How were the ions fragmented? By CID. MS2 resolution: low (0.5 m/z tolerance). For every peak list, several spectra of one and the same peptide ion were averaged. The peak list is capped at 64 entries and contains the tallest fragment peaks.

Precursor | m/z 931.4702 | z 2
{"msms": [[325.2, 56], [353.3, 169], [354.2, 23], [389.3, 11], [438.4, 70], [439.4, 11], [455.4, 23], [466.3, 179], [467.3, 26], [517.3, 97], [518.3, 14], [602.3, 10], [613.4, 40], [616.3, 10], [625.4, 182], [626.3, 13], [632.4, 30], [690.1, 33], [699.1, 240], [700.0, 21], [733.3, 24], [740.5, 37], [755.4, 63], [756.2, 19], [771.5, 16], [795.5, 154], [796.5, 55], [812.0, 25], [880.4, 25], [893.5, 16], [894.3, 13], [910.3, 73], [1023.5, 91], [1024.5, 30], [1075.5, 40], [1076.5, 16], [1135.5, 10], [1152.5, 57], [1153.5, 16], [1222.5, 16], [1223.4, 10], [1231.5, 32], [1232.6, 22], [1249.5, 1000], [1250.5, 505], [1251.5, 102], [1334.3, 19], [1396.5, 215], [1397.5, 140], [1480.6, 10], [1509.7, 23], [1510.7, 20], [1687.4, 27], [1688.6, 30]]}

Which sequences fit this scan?
E(pyro)QIIFPEIDYDKVDR, probability 99%

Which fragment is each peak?
mz,ion
325.2,a3
353.3,b3
354.2,b3 isotope
389.3,y3
438.4,a4
466.3,b4
467.3,b4 isotope
517.3,y4
518.3,y4 isotope
613.4,b5
625.4,y10 2+
632.4,y5
699.1,y11 2+
755.4,y12 2+
795.5,y6
796.5,y6 isotope
812.0,y13 2+
910.3,y7
1023.5,y8
1024.5,y8 isotope
1152.5,y9
1153.5,y9 isotope
1231.5,y10-H2O
1249.5,y10
1250.5,y10 isotope
1396.5,y11
1397.5,y11 isotope
1509.7,y12
1510.7,y12 isotope

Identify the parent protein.
Large ribosomal subunit protein uL5 (rplE, P62399), residues 134 to 148.

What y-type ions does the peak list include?
y3, y4, y5, y6, y7, y8, y9, y10, y11, y12 and y13.

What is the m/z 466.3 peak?
At m/z 466.3 the ion is b4, which denotes the first 4 residues (EQII), charge 1+.

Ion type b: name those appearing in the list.
b3, b4 and b5.